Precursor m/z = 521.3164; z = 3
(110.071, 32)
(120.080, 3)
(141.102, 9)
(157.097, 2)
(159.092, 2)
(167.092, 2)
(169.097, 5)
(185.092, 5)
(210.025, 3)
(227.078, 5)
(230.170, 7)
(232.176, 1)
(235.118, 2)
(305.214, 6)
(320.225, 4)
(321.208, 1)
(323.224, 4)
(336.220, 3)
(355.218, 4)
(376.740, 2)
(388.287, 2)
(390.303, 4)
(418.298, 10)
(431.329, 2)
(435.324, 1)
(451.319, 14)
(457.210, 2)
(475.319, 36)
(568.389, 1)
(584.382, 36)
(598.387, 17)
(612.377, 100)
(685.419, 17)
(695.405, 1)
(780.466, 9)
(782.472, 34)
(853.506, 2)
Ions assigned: y1 = 451.32, y2 = 598.39, y3 = 685.42, y4 = 782.47, y5 = 853.51, b1 = 418.30, b2 = 475.32, b3 = 612.38, b4^2 = 355.22, b5 = 780.47, a1 = 390.30, a3 = 584.38, internal PA-28 = 141.10, internal PS-28 = 157.10, internal PA = 169.10, internal PS = 185.09, internal HP = 235.12, imm. H = 110.07, imm. F = 120.08, cleaved tag = 305.21
Ranked matches:
1. [TMTpro]-IGHPAPSFK[TMTpro] [99%]
Modifications: a TMTpro tag on the N-terminus and a TMTpro tag on K9; Monoisotopic mass: 1560.9273 Da; Mass error: +0.0 ppm; Matched intensity: 89%; Backbone bonds with an ion: 8 of 8; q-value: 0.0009; Neutral mass: 1560.927 Da; Residues the ladder does not order: none

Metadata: The sample material stems from Rattus norvegicus. Antibody-directed photo-proximity biotinylation in live neurons, streptavidin enrichment, digestion, TMT labelling and fractionation; nanoLC C18 120 min gradient on Orbitrap Exploris 480 with FAIMS (-50/-57/-64 V), positive DDA, HCD. Sample details: material: primary neurons. The peptides come from proteins digested with trypsin. Spectra were acquired on Orbitrap Exploris 480. Peaks come from MaxQuant's processed lists, in which most multiply charged fragments are given as 1+.